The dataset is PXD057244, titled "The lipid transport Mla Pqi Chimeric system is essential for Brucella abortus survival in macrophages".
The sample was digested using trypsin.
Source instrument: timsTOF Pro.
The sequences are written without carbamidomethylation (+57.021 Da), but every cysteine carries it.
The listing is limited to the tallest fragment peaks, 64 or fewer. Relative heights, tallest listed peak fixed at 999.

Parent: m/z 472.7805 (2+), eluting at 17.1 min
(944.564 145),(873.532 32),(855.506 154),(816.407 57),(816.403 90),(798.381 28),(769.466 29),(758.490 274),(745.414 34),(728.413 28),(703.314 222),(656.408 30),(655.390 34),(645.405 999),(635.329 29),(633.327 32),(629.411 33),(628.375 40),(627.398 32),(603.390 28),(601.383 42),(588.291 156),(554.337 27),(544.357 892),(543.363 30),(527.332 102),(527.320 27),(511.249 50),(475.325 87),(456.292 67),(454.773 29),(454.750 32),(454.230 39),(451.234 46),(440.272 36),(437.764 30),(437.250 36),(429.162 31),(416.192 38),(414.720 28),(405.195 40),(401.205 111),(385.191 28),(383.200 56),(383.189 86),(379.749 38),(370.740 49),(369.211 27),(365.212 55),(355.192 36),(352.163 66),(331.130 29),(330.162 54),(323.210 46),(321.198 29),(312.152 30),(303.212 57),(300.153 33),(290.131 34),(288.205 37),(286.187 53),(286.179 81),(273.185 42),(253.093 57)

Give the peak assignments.
303.212: y2+; 544.357: y5+; 645.405: y6+; 323.210: y6++; 758.490: y7+; 379.749: y7++; 300.153: b3+; 401.205: b4+; 286.187: y2-NH3+; 456.292: y4-NH3+; 527.332: y5-NH3+; 627.398: y6-H2O+; 628.375: y6-NH3+; 370.740: y7-H2O++; 855.506: y8-H2O+; 383.189: b4-H2O+; 454.230: b5-H2O+; 511.249: b6-H2O+; 286.179: internal LTA

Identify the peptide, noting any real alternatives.
ADLTAGLKR
P(correct): 99%